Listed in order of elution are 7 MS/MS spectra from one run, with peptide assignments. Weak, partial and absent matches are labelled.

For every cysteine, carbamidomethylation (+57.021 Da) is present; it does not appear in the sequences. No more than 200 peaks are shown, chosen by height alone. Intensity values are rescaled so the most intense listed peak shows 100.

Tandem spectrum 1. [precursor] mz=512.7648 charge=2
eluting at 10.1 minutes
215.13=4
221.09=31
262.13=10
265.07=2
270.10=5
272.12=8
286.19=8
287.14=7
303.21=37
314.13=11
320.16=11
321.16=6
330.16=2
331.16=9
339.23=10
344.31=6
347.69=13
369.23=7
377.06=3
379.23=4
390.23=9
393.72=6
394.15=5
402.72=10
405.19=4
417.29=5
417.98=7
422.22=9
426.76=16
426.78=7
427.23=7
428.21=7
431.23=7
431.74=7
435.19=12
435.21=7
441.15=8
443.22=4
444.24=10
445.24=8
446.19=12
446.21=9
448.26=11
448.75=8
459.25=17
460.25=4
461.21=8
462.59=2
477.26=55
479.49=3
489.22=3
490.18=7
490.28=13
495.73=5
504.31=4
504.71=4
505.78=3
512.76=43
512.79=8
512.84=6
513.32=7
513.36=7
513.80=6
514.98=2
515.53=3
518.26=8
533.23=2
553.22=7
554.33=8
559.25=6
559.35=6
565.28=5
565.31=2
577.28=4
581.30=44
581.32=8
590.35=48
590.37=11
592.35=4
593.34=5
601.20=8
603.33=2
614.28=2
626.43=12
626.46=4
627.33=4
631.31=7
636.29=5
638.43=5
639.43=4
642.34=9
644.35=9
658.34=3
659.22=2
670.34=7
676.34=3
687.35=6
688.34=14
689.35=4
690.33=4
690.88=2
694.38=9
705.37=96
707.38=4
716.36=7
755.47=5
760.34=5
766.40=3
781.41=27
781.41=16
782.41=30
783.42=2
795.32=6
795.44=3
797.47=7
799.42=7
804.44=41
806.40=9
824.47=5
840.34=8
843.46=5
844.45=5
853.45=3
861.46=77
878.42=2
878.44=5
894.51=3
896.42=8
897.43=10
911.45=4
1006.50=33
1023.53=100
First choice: YGVDLSKDK
Estimated confidence: 0.98
Close rivals: none found
Theoretical neutral mass: 1023.5237 Da; Backbone bonds with an ion: 8 of 8; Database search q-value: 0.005; Order not shown by the fragments: none
Peak labels:
705.37,y6
861.46,y8
477.26,y4
590.35,y5
804.44,y7
221.09,b2
459.25,y4-18
688.34,y6-17
435.19,b4
320.16,b3
402.72,y7(2+)
262.13,y2
444.24,int DLSK
390.23,y3
272.12,int GVD
431.23,y8(2+)
393.72,y7-18(2+)
687.35,y6-18
844.45,y8-17
843.46,y8-18
878.44,b8
460.25,y4-18 M+1
689.35,y6-17 M+1

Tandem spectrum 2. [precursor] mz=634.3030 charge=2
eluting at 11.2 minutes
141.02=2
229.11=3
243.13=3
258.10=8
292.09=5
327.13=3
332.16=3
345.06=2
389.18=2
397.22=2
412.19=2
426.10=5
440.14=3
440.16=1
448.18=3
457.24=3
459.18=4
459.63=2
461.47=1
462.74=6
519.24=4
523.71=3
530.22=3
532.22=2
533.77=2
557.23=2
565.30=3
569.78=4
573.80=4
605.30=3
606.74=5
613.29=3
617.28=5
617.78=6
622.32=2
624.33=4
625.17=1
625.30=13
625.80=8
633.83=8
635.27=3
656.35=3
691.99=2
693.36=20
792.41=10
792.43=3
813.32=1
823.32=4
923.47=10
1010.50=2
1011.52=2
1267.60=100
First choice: EQSMVAGDKFR
Estimated confidence: 0.98
Close rivals: none found
Theoretical neutral mass: 1266.6027 Da; Backbone bonds with an ion: 7 of 10; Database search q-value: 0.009; Order not shown by the fragments: D8-R11
Peak labels:
1267.60,precursor
693.36,y6
625.30,precursor-18(2+)
923.47,y8
258.10,b2
625.80,precursor-17(2+)
569.78,y10(2+)
605.30,y5-17
327.13,b3-18
565.30,y4
792.43,y7
389.18,int SMVA
1010.50,y9
557.23,b5-18
622.32,y5

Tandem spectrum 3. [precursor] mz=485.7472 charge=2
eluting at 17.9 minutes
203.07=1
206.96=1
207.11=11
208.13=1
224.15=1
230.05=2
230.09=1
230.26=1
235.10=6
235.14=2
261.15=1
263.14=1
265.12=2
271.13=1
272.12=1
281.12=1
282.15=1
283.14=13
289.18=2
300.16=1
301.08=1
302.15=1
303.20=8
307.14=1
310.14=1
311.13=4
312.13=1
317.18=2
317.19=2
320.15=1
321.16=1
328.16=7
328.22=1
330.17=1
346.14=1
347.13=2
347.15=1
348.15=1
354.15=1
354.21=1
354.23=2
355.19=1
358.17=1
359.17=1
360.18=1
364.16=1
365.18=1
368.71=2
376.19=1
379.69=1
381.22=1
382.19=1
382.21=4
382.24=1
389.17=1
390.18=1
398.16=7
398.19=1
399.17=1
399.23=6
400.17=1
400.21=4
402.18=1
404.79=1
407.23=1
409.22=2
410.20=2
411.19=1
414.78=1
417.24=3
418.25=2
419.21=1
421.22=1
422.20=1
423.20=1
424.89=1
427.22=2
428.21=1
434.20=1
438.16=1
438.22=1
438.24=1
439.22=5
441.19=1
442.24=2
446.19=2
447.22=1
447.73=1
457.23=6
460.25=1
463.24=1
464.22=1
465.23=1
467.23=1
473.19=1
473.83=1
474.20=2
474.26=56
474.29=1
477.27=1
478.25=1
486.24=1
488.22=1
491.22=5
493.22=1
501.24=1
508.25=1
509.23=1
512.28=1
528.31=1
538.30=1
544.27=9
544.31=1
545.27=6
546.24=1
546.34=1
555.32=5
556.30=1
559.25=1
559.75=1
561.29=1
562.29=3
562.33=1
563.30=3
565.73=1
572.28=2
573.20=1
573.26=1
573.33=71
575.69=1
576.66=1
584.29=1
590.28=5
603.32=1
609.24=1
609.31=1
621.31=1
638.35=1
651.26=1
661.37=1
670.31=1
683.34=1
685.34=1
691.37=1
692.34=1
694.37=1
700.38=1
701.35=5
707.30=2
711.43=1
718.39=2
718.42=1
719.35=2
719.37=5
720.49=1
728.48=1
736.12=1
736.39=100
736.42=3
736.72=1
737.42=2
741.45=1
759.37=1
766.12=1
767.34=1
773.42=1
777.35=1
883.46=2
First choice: SFYVGNGVK
Estimated confidence: 0.95
Close rivals: none found
Theoretical neutral mass: 969.4920 Da; Backbone bonds with an ion: 6 of 8; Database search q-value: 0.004; Order not shown by the fragments: G7-K9
Peak labels:
736.39,y7
573.33,y6
474.26,y5
283.14,int FY-28
207.11,a2
303.20,y3
328.16,int VGNG
398.16,b3
235.10,b2
399.23,y4-18
457.23,y5-17
719.37,y7-17
400.21,y4-17
311.13,int FY
417.24,y4
883.46,y8
442.24,y8(2+)
410.20,int FYV
707.30,b7-18
263.14,int YV
556.30,y6-17
651.26,b6-17
467.23,int FYVG
360.18,y7-17(2+)
399.17,b3 M+1
434.20,int YVGN

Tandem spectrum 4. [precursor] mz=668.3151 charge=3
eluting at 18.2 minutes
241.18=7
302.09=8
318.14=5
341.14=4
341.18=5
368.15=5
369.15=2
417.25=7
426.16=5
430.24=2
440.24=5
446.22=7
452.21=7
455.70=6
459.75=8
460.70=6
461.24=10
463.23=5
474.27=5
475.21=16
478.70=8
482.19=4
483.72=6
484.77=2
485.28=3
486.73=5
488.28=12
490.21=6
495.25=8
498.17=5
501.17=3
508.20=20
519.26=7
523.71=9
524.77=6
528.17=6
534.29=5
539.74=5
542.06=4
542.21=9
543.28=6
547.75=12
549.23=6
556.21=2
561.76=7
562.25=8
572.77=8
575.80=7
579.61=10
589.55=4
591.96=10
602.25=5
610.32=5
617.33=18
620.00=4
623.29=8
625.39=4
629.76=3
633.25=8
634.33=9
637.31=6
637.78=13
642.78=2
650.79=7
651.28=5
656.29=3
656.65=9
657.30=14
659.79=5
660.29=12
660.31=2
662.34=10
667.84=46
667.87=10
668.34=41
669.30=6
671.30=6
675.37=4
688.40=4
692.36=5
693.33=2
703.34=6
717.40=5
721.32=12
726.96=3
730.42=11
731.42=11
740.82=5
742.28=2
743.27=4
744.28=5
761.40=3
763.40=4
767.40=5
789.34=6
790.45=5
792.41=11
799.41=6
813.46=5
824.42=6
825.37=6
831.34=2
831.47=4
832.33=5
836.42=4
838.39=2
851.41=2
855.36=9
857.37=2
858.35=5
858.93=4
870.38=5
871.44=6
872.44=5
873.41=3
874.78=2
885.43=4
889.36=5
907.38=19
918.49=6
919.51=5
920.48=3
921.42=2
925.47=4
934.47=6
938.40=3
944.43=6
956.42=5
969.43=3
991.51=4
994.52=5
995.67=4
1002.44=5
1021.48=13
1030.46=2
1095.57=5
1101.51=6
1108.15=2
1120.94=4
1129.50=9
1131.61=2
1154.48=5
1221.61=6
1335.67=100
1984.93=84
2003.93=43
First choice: none found

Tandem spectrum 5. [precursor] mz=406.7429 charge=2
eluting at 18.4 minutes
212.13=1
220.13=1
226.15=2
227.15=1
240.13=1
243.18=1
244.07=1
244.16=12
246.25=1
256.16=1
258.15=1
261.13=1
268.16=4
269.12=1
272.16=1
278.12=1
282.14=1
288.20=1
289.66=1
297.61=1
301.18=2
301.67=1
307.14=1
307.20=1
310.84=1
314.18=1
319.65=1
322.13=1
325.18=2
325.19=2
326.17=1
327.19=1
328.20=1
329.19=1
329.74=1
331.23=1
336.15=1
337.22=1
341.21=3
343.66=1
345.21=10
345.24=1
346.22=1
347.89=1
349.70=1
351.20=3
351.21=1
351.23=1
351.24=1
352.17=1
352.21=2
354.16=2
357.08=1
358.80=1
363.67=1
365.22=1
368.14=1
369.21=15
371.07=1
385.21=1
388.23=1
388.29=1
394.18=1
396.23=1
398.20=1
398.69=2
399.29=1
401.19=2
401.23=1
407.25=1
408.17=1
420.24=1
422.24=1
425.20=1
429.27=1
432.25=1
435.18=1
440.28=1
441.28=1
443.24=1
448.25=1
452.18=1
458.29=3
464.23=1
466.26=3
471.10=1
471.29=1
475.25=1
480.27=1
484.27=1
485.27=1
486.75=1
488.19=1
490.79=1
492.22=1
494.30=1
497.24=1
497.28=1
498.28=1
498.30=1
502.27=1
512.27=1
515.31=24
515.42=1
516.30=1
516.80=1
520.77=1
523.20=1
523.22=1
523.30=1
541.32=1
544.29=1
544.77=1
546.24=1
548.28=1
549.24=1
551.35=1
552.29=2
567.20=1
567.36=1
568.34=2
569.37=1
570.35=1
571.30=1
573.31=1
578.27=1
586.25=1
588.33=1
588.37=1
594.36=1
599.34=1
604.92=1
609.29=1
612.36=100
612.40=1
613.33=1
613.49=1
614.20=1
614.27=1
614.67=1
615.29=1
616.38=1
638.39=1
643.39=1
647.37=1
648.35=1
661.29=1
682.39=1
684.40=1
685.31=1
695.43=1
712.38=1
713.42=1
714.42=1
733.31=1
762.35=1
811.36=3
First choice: none found

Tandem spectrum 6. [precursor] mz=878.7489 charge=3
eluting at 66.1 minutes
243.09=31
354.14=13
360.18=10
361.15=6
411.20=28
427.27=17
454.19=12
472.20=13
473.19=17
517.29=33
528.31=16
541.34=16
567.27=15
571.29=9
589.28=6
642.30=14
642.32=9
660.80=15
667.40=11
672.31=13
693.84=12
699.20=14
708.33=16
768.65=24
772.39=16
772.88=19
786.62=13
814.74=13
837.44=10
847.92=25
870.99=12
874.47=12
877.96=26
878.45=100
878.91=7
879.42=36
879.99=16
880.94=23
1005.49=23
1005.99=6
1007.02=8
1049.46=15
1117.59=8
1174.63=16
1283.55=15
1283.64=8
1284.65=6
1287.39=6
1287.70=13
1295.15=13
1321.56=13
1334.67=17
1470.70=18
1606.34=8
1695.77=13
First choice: no confident match

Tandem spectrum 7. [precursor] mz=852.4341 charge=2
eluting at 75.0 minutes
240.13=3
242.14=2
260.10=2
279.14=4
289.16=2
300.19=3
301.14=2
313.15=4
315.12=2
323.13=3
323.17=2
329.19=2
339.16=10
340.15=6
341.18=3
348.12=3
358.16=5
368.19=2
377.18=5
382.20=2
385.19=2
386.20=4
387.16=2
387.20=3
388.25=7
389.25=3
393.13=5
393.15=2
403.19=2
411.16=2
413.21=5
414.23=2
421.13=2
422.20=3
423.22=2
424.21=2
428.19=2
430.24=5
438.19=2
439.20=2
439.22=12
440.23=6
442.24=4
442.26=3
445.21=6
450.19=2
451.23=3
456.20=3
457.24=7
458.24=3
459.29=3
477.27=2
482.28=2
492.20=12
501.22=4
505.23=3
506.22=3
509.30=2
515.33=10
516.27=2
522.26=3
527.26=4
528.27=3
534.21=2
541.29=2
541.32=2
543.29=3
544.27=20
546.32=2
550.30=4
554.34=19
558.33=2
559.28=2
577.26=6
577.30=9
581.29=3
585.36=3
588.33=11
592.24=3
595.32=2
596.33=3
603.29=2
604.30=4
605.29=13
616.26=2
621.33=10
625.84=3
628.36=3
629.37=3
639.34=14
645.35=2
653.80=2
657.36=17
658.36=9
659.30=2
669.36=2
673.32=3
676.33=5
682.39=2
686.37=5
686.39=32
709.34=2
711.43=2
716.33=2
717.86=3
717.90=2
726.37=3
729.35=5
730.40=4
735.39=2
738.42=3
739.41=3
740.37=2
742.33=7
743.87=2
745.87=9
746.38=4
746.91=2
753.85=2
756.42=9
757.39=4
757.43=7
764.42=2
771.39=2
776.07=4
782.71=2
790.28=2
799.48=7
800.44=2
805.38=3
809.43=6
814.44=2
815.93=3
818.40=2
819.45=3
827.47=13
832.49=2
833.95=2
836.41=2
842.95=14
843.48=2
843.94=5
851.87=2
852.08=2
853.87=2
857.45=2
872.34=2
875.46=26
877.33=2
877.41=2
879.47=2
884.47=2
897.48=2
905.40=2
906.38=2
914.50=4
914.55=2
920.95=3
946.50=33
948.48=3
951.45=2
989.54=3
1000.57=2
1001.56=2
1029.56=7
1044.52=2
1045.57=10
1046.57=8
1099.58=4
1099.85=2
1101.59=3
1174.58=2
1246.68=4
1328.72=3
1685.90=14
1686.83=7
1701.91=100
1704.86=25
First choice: not identified
Several fragments fit a peptide of similar m/z: AQGTVSLVAGMVEAIQK, 2+, precursor 851.46. Ions: b5 457.24, y5 588.33, b7 657.36, b8 756.42, b9 827.47, y8 875.46, y9 946.50, y10 1045.57

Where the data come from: Proteins were digested with trypsin.